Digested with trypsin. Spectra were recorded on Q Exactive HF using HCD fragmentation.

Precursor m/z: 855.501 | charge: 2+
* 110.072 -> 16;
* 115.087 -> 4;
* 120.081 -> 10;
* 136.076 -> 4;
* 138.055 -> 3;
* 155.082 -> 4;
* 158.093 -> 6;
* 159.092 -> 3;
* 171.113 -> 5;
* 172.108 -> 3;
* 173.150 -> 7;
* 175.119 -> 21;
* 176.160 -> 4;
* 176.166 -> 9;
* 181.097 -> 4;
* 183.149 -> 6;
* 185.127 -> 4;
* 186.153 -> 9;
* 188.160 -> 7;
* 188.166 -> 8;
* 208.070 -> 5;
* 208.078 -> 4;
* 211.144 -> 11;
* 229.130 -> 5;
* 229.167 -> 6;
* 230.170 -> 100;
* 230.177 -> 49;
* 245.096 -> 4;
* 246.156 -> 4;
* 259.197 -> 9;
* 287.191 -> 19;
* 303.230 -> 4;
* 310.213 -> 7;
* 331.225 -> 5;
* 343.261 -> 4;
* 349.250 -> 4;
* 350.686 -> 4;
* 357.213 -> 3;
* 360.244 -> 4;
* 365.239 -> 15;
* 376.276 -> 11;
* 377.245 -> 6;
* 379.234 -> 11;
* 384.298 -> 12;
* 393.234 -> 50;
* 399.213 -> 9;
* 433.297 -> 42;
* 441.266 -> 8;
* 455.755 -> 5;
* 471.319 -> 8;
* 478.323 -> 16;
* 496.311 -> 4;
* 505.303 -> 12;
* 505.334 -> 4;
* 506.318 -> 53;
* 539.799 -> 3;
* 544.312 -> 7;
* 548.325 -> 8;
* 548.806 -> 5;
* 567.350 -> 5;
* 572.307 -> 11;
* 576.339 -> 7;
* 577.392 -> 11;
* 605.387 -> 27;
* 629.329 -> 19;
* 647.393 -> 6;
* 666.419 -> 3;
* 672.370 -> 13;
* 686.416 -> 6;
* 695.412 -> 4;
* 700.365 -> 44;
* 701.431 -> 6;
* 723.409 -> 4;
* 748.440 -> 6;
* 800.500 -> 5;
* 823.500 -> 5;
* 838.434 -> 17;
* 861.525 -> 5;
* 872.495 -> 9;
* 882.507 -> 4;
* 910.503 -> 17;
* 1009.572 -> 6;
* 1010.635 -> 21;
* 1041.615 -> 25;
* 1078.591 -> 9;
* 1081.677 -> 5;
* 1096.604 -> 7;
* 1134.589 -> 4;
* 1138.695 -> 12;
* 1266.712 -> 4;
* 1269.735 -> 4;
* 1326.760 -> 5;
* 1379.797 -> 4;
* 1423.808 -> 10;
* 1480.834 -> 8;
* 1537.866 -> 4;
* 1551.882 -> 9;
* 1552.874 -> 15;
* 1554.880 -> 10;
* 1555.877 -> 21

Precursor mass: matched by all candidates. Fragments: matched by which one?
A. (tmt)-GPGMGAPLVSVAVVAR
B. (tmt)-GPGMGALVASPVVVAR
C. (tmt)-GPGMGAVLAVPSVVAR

Selected: A, (tmt)-GPGMGAPLVSVAVVAR.

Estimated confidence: 0.99
Ions assigned: 230.170 (tag ion), 700.365 (b6), 1010.635 (y10), 175.119 (y1), 287.191 (b1), 629.329 (b5), 910.503 (b8), 672.370 (a6), 1138.695 (y12), 572.307 (b4), 1423.808 (y15), 1078.591 (b10-H2O), 259.197 (a1), 441.266 (b3), 544.312 (a4), 310.213 (PLV internal), 1096.604 (b10), 1009.572 (b9), 701.431 (y7), 158.093 (y1-NH3), 567.350 (PLVSVA internal), 229.130 (y2-NH3), 1081.677 (y11), 1326.760 (y14), 800.500 (y8), 246.156 (y2), 882.507 (a8), 1269.735 (y13), 1266.712 (b12), 496.311 (PLVSV internal), 357.213 (VSVA internal)